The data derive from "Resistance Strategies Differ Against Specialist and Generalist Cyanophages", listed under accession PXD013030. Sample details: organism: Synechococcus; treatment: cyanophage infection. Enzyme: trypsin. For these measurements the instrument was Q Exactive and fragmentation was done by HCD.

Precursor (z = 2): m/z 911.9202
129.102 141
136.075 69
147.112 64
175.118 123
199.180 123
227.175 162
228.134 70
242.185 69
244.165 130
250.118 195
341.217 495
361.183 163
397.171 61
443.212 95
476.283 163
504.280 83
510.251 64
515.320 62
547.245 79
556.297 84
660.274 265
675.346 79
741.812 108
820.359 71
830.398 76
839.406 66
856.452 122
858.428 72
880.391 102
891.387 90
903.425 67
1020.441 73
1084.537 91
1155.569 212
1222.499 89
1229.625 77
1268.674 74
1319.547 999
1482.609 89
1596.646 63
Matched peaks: {"1319.547": "y12", "341.217": "b3", "660.274": "y12++", "361.183": "y3", "476.283": "a4", "227.175": "b2", "175.118": "y1", "199.180": "a2", "741.812": "y13++", "891.387": "y8", "1222.499": "y11", "1482.609": "y13", "504.280": "b4", "547.245": "y5", "1020.441": "y9", "820.359": "y7", "228.134": "LN internal", "136.075": "imm(Y)", "1596.646": "y14"}
Top hit: LLNYPSDEAC[Carbamidomethyl]IADGER 99%
Modified residues: carbamidomethylation on C10
Molecular formula: C76H119N21O29S
Monoisotopic mass: 1821.8203 Da
Share of listed intensity explained: 63%
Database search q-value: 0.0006
Measured neutral mass: 1821.826 Da
Order not shown by the fragments: S6-D7, C10-I11, A12-D13, G14-E15